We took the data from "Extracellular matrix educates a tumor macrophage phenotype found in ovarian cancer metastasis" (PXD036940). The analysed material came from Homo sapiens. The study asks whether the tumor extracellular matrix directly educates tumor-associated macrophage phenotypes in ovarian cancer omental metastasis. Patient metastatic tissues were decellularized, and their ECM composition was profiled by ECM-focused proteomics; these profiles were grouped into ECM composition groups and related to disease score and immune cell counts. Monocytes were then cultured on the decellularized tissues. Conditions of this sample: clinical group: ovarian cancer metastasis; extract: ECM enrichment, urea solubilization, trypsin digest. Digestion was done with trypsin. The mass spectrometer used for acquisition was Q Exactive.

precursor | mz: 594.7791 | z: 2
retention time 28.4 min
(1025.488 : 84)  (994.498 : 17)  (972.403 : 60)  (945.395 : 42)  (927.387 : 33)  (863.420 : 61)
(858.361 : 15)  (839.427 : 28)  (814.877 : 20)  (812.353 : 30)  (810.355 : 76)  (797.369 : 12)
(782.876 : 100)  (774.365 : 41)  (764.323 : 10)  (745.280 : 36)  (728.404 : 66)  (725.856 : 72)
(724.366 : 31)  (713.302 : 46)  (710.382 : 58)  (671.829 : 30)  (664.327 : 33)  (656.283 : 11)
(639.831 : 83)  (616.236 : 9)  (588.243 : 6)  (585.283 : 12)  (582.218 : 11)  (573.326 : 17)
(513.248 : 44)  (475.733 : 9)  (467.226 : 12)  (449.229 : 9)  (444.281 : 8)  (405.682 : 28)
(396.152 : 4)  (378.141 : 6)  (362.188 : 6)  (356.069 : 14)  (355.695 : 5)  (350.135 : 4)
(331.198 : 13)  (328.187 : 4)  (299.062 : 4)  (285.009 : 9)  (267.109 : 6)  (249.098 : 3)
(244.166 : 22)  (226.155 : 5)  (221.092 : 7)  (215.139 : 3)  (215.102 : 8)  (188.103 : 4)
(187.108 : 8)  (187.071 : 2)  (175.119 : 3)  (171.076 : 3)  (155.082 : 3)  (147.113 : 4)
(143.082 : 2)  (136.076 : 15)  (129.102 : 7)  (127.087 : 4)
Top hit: YGEEHELSPK - confident, 99%
Modified residues: none; Calculated mass: 1187.5459 Da; Cleavages seen: 9 of 9; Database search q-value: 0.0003; Stretches of unproven order: none
Marked peaks: 1025.488 is y9, 710.382 is y6, 513.248 is y9++, 945.395 is b8, 745.280 is b6, 927.387 is b8-H2O, 839.427 is y7, 244.166 is y2, 573.326 is y5, 136.076 is immonium Y, 858.361 is b7, 331.198 is y3, 467.226 is HELS internal, 616.236 is b5, 475.733 is y8-H2O++, 444.281 is y4, 129.102 is y1-H2O, 221.092 is b2, 378.141 is EEH-H2O internal, 588.243 is a5, 226.155 is y2-H2O, 355.695 is y6++, 147.113 is y1, 350.135 is b3, 396.152 is EEH internal